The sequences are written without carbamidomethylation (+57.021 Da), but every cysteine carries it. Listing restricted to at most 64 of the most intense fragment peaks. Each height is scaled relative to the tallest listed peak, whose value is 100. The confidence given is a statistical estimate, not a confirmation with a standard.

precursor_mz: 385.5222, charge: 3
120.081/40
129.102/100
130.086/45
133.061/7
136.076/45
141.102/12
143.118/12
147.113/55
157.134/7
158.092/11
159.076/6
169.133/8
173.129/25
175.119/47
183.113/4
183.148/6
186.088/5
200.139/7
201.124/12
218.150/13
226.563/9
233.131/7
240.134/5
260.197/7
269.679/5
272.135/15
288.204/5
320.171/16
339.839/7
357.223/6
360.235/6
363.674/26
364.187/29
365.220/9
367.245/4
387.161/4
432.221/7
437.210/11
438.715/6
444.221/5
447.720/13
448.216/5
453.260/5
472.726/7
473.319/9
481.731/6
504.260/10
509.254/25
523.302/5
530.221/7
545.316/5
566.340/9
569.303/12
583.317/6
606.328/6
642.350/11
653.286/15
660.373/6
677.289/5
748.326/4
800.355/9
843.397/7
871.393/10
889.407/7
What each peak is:
F immonium: 120.081
y1-H2O: 129.102
y1-NH3: 130.086
y1: 147.113
y3++: 183.113
y2-H2O: 200.139
y2-NH3: 201.124
y2: 218.150
a2: 233.131
precursor-CH4SO+++: 364.187
y3: 365.220
b6-NH3++: 387.161
y7-H2O++: 438.715
y7++: 447.720
y8++: 504.260
internal ERED: 530.221
Peptide candidates:
- M[Oxidation]LEREDFAK [confident]
Modifications: oxidation on M1
Elemental formula: C49H79N13O17S
Calculated monoisotopic mass: 1153.5438 Da
Share of listed intensity explained: 42%
Neutral mass: 1153.545 Da
Stretches of unproven order: E3-D6

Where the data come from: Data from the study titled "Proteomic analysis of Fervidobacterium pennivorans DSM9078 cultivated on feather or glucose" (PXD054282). Species sampled: Fervidobacterium pennivorans DSM 9078. The proteins had been digested by trypsin. What were the spectra measured on? Orbitrap Exploris 480.